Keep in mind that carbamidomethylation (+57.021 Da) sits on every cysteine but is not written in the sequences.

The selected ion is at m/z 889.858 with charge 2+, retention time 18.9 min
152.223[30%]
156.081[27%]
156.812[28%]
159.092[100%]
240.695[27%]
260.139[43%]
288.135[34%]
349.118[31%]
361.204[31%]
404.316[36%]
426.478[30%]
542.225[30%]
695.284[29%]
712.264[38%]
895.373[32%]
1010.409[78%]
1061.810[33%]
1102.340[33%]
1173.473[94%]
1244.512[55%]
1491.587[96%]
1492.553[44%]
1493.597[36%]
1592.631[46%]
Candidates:
1. WTSCAYDQCTEETK (fairly high, 90%)
Elemental formula: C73H107N19O29S2 | Bond coverage: 6 of 13
Peak assignments: 159.09 [immonium W], 260.14 [a2], 288.14 [b2], 349.12 [int. TSC], 895.37 [y7], 1010.41 [y8], 1173.47 [y9], 1244.51 [y10], 1491.59 [y12], 1592.63 [y13]

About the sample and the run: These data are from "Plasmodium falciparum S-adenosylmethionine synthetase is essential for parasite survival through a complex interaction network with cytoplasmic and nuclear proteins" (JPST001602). For digestion, trypsin was used. Ion dissociation was performed by HCD.